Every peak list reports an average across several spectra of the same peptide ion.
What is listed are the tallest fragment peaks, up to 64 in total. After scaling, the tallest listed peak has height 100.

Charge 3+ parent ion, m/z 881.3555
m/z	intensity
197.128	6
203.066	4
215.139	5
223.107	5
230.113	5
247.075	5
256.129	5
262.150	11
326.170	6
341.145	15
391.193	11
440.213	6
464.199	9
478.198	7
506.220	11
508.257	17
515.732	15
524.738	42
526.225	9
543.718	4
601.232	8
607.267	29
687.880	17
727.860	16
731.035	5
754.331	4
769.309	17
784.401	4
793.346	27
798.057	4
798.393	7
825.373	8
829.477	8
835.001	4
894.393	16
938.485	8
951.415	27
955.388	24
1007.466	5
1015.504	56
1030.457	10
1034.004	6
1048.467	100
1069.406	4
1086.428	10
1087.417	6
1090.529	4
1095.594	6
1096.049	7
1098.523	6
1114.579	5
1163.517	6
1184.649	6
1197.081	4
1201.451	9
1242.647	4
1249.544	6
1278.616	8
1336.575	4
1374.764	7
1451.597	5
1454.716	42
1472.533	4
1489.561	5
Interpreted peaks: [(262.150, "y2"), (391.193, "y3"), (506.220, "y4"), (607.267, "y5"), (793.346, "y6"), (894.393, "y7"), (951.415, "y8"), (1048.467, "y9"), (524.738, "y9++"), (1249.544, "y11"), (1336.575, "y12"), (1451.597, "y13"), (1030.457, "y9-H2O"), (515.732, "y9-H2O++"), (203.066, "int. DS"), (247.075, "int. MD"), (256.129, "int. PGT")]
Possible peptides: {"GGNM(cam)VDQDWMDSSNPGTWTDESR": "35%", "(cam)-GGNMVDQDWMDSSNPGTWTDESR": "30%", "GGNMVDQDWM(cam)DSSNPGTWTDESR": "25%"}
Positional isomers that this scan does not fully resolve.
Protein's organism: Escherichia coli

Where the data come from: This sample is of Escherichia coli origin. Fragmentation technique: HCD.